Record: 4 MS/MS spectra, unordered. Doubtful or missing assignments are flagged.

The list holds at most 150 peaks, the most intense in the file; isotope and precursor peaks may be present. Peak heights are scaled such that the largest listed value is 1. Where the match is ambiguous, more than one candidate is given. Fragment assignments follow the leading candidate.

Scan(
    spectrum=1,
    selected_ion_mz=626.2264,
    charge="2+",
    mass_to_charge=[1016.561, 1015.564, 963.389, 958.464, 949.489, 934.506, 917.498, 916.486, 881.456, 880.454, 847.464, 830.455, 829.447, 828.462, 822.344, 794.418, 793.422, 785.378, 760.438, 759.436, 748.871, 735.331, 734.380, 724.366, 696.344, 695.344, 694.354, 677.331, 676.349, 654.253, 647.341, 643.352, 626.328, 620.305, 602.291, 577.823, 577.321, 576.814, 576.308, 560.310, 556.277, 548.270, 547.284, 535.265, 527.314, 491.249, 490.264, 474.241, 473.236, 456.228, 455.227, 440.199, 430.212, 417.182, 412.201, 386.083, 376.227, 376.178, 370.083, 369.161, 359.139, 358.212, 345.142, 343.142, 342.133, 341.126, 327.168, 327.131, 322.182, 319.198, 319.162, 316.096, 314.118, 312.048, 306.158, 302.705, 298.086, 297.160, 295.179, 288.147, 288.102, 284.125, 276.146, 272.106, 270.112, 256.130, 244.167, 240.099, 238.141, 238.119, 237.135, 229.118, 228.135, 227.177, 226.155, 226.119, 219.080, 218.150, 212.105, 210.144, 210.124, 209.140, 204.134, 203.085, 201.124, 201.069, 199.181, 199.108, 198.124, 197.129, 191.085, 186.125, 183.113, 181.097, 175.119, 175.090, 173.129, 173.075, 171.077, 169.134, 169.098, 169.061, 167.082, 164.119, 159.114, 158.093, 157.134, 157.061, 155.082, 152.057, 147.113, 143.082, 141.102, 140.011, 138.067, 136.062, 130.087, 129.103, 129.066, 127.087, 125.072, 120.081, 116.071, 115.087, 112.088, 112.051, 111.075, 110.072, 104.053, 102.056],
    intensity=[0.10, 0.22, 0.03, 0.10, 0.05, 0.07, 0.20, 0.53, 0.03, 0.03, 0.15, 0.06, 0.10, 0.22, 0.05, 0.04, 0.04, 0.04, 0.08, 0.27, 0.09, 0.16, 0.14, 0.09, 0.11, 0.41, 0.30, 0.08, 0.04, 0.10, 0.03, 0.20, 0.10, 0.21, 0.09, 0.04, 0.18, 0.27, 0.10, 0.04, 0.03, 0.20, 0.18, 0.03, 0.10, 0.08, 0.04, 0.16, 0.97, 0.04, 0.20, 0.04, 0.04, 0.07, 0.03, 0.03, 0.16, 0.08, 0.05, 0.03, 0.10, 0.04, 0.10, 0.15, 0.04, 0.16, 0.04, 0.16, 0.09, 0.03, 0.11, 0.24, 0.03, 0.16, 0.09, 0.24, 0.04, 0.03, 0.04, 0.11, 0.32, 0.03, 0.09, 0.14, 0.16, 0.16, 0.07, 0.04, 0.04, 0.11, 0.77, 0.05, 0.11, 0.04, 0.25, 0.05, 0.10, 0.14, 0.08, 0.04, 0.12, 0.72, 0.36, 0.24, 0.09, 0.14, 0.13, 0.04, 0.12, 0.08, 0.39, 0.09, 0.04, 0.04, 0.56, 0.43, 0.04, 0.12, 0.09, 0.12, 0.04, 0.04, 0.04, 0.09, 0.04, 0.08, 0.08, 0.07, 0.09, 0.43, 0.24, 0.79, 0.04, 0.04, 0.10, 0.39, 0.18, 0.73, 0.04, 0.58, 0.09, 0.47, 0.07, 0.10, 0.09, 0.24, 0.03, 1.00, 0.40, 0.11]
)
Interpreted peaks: 104.053 (imm(M)), 120.081 (imm(F)), 129.103 (y1-H2O), 130.087 (y1-NH3), 147.113 (y1), 186.125 (y2-H2O), 191.085 (a2), 201.069 (b2-H2O), 204.134 (y2), 219.080 (b2), 270.112 (int. PGD), 288.102 (b3-H3PO4), 319.162 (y3), 327.131 (int. PGDG), 376.178 (y4), 386.083 (b3), 417.182 (int. DFPG), 455.227 (y5-H2O), 456.228 (y5-H2O isotope), 473.236 (y5), 474.241 (y5 isotope), 602.291 (y6-H2O), 620.305 (y6), 735.331 (y7)
Shortlist:
  SMS(+79.97)MDFPGDGK (0.65)
  S(+79.97)MSMDFPGDGK (0.30)
The doubt is over which residue is modified.
Observed mass: 1250.438 Da

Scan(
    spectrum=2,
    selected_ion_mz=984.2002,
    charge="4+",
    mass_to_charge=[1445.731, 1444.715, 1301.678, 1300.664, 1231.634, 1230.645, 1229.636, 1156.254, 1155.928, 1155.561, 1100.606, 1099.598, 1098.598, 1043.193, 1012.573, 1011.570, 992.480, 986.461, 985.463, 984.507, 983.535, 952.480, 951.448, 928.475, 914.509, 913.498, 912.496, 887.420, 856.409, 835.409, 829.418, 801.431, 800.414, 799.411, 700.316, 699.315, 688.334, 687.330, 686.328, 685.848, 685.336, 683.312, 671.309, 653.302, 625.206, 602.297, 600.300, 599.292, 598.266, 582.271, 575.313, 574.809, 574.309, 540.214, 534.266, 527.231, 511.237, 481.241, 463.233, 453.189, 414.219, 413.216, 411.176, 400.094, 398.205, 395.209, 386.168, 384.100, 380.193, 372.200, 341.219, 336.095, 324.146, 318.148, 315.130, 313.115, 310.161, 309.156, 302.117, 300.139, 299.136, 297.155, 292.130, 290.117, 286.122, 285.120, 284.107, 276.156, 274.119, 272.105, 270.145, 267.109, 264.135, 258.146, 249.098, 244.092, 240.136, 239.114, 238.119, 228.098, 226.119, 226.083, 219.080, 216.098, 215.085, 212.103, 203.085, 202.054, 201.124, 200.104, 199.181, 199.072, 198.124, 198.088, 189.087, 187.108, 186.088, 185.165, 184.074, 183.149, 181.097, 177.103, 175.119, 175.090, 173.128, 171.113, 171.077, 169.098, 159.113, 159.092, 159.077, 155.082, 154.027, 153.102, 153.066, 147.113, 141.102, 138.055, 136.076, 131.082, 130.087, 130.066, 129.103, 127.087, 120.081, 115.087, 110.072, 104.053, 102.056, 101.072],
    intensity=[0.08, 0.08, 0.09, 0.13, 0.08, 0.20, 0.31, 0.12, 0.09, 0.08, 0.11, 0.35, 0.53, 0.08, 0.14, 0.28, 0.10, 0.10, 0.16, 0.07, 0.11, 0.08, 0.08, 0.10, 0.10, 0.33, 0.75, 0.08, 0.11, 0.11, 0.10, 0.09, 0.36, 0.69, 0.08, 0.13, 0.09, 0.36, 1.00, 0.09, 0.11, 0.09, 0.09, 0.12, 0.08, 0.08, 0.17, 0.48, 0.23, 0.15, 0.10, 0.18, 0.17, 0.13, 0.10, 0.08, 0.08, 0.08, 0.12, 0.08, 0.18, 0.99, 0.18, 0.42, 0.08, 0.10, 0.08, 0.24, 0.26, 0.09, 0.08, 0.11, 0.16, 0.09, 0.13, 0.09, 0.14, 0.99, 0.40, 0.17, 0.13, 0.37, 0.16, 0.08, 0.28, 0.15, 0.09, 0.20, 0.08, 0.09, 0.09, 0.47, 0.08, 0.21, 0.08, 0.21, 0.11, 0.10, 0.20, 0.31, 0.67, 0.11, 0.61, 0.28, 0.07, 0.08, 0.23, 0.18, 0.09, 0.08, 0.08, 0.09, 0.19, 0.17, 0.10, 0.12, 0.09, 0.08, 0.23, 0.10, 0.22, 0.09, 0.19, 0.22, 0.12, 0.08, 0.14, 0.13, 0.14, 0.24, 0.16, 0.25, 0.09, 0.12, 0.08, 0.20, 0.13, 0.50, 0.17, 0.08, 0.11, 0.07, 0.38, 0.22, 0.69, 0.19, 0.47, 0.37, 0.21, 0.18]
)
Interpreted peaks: no assignments
Shortlist: none found
Observed mass: 3932.772 Da

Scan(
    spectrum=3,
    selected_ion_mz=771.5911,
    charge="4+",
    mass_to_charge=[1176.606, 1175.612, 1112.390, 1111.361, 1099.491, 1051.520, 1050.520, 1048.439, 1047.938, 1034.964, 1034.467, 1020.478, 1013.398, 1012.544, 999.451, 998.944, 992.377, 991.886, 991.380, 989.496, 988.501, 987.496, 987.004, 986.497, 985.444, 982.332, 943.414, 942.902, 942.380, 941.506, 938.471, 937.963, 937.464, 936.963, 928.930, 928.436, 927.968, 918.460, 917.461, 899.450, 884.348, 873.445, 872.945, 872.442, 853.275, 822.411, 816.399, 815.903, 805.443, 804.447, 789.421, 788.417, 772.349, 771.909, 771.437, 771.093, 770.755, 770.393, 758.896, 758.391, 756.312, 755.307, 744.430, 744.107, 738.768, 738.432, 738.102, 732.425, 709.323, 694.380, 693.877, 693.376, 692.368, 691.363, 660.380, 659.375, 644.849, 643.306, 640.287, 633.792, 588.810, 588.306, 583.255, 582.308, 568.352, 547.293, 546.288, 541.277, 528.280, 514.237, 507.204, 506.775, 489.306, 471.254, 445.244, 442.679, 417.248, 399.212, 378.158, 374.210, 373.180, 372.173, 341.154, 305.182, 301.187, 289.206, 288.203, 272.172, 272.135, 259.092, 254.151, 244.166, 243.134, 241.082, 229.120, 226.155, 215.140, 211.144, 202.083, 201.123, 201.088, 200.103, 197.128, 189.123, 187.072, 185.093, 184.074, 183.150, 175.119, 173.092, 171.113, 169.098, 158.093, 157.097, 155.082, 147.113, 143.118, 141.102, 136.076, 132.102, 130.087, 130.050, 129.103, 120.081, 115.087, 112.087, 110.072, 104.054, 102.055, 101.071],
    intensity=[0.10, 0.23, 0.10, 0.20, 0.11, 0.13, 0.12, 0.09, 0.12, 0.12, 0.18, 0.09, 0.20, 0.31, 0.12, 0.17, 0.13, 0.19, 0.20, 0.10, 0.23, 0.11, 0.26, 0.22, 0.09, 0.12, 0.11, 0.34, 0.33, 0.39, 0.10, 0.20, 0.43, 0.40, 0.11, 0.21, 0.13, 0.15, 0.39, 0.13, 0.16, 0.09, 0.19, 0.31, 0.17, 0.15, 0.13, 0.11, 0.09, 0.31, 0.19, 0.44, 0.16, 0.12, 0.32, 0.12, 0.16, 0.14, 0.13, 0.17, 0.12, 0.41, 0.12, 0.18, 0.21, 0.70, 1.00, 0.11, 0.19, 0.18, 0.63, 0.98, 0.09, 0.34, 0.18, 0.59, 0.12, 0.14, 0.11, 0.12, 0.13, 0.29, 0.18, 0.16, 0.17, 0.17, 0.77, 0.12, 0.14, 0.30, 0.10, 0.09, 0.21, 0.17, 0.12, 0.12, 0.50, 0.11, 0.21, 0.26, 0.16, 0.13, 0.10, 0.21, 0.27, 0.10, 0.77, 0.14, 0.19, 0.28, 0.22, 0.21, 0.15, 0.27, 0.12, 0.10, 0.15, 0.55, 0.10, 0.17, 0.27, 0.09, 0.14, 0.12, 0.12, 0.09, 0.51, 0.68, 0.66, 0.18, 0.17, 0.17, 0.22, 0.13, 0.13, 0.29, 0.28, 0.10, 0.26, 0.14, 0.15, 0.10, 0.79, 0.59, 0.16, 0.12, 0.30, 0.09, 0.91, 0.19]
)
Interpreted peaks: 101.071 (imm(Q)), 102.055 (imm(E)), 112.087 (imm(R-NH3)), 158.093 (y1-NH3), 175.119 (y1), 288.203 (y2), 289.206 (y2 isotope), 372.173 (int. EEL), 378.158 (b7-H3PO4++), 399.212 (b3), 417.248 (y3), 442.679 (b8-H3PO4++), 507.204 (b9-H3PO4++), 514.237 (b4), 528.280 (y4-H2O), 546.288 (y4), 547.293 (y4 isotope), 583.255 (b5-H3PO4), 640.287 (b6-H3PO4), 659.375 (y5), 660.380 (y5 isotope), 755.307 (b7-H3PO4), 756.312 (b7-H3PO4 isotope), 758.391 (y12++), 758.896 (y12++ isotope), 788.417 (y6), 789.421 (y6 isotope), 815.903 (y13++), 816.399 (y13++ isotope), 853.275 (b7), 872.442 (y14++), 872.945 (y14++ isotope), 873.445 (y14++ 2nd isotope), 884.348 (b8-H3PO4), 899.450 (y7-H2O), 917.461 (y7), 918.460 (y7 isotope), 927.968 (y15-H2O++), 928.436 (y15-NH3++), 928.930 (y15-NH3++ isotope), 936.963 (y15++), 937.464 (y15++ isotope), 937.963 (y15++ 2nd isotope), 938.471 (y15++ 3rd isotope), 982.332 (b8), 986.497 (y16++), 987.004 (y16++ isotope), 987.496 (y16++ 2nd isotope), 988.501 (y8), 989.496 (y8 isotope), 991.380 (b16++), 991.886 (b16++ isotope), 992.377 (b16++ 2nd isotope), 998.944 (b17-H3PO4++), 999.451 (b17-H3PO4++ isotope), 1013.398 (b9-H3PO4), 1034.467 (b18-H3PO4++), 1034.964 (b18-H3PO4++ isotope), 1047.938 (b17++), 1048.439 (b17++ isotope), 1111.361 (b9)
Shortlist:
  RNQDS(+79.97)GDEEVELDREELAEELEELR at M+1 (0.99)
Chemical formula: C121H197N36O56P | Matched intensity: 41% | Observed mass: 3082.335 Da (M+1 peak)

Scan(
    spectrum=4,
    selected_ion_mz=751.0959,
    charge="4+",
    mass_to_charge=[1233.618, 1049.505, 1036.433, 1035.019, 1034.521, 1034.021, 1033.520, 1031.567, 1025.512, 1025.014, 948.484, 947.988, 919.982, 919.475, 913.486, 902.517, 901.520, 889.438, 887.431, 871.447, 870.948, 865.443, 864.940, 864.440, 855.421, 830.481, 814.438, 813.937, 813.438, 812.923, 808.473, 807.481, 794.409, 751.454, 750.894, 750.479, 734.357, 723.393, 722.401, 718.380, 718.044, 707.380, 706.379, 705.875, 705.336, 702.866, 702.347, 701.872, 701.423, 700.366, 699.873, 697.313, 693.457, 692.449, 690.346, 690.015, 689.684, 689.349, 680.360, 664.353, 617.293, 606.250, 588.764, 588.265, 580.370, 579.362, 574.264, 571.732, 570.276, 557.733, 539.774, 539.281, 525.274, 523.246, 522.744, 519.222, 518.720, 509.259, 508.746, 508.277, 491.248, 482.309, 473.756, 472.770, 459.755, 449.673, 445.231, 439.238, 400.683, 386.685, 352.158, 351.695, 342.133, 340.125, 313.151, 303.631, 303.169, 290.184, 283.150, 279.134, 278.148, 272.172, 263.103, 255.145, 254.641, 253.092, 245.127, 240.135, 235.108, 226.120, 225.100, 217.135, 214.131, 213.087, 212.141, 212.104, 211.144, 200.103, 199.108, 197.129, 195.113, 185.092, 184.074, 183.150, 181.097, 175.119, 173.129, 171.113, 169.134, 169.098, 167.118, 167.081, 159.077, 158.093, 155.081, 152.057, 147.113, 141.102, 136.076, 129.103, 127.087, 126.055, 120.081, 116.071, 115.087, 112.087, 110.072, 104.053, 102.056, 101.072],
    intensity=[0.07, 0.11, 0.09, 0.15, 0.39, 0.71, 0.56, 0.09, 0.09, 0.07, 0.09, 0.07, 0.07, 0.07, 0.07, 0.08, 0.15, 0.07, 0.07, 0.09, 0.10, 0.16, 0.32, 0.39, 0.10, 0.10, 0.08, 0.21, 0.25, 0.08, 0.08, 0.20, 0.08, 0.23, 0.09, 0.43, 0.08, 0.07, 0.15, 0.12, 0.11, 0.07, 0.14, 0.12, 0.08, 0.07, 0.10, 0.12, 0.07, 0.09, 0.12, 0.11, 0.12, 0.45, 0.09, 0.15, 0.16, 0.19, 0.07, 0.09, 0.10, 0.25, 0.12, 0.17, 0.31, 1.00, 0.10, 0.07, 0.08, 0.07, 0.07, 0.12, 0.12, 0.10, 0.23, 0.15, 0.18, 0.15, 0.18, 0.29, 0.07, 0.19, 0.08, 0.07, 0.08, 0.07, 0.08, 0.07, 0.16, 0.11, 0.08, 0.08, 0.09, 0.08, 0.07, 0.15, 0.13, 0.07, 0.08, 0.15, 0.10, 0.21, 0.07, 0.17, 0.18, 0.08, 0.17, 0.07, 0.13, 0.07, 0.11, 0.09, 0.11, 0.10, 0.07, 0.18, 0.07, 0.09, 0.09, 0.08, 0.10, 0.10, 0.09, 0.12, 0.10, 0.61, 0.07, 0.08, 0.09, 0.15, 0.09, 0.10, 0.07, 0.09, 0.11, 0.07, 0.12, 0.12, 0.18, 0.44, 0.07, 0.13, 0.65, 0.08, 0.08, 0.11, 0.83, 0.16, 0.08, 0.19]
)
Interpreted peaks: 101.072 (imm(Q)), 104.053 (imm(M)), 110.072 (imm(H)), 112.087 (imm(R-NH3)), 120.081 (imm(F)), 158.093 (y1-NH3), 175.119 (y1), 214.131 (b2), 272.172 (y2), 283.150 (b3-H3PO4), 290.184 (y5++), 303.631 (b5-H3PO4++), 340.125 (int. DSH), 352.158 (b6-H3PO4++), 400.683 (b7-H3PO4++), 439.238 (int. PPPF), 449.673 (b7++), 472.770 (y8++), 482.309 (y4), 522.744 (b9-H3PO4++), 523.246 (b9-H3PO4++ isotope), 570.276 (int. PPPFM), 571.732 (b9++), 579.362 (y5), 580.370 (y5 isotope), 588.265 (b10-H3PO4++), 588.764 (b10-H3PO4++ isotope), 606.250 (b5-H3PO4), 692.449 (y6), 693.457 (y6 isotope), 807.481 (y7), 808.473 (y7 isotope), 864.440 (y16++), 864.940 (y16++ isotope), 865.443 (y16++ 2nd isotope), 1031.567 (y9), 1233.618 (y11)
Shortlist:
  RGS(+79.97)RS(+79.97)PPPFMPPTQASDSHDLPPLPR at M+1 (0.99)
Chemical formula: C124H196N38O43P2S | Matched intensity: 37% | Observed mass: 3000.354 Da (M+1 peak)

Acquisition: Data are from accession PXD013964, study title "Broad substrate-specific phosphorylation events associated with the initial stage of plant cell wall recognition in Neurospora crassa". Sample origin: Neurospora crassa. Run on Q Exactive.